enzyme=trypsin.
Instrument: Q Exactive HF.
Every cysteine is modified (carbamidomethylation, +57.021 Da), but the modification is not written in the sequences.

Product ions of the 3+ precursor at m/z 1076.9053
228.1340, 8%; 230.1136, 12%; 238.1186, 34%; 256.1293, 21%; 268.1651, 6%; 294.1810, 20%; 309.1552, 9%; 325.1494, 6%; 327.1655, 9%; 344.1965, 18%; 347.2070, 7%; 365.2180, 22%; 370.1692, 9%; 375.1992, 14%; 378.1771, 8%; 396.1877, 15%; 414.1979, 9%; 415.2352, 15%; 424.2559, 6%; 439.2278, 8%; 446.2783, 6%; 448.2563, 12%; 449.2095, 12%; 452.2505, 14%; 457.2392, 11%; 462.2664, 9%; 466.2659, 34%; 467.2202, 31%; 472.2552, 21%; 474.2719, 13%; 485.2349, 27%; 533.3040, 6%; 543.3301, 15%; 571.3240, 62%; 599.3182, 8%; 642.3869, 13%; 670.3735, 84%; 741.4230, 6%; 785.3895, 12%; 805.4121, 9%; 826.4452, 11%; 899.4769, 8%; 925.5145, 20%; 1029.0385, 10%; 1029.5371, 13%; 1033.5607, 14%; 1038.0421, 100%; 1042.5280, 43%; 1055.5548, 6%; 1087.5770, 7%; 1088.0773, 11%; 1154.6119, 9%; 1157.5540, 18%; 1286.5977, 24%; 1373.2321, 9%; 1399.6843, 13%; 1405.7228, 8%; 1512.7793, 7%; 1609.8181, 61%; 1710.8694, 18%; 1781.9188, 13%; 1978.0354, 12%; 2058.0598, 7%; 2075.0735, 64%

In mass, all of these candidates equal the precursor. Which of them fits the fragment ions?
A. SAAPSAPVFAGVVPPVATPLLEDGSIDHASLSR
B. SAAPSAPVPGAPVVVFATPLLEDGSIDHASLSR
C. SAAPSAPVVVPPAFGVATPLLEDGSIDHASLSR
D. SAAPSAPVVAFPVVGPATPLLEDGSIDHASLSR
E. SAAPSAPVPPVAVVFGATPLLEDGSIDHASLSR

Answer A: SAAPSAPVFAGVVPPVATPLLEDGSIDHASLSR. Matching b and y ions: 22 for A, 17 for B, 17 for C, 17 for D and 17 for E.

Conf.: firm, 99%
Peak labels: 1038.0421 is y20++, 2075.0735 is y20, 571.3240 is internal-PVFAGV, 1609.8181 is y15, 1042.5280 is y10, 238.1186 is internal-APS-H2O, 466.2659 is internal-PPVAT, 467.2202 is b6-H2O, 485.2349 is b6, 1286.5977 is y12, 365.2180 is internal-PPVA, 472.2552 is internal-PVFAG, 256.1293 is internal-APS, 294.1810 is internal-VPP, 344.1965 is internal-PVF, 1157.5540 is y11, 1710.8694 is y16, 396.1877 is b5-H2O, 415.2352 is internal-APVF, 452.2505 is internal-PSAPV, 1781.9188 is y17, 1029.5371 is y20-NH3++, 1399.6843 is y13, 1978.0354 is y19, 230.1136 is b3, 785.3895 is y7, 1088.0773 is y21++ isotope, 457.2392 is a6, 1029.0385 is y20-H2O++, 462.2664 is y4, 309.1552 is b4-H2O, 414.1979 is b5, 805.4121 is y15++, 327.1655 is b4, 1154.6119 is b13, 228.1340 is internal-AGV, 599.3182 is internal-PSAPVF, 1087.5770 is y21++, 2058.0598 is y20-NH3, 1512.7793 is y14, 533.3040 is y5, 1055.5548 is b12, 268.1651 is internal-APV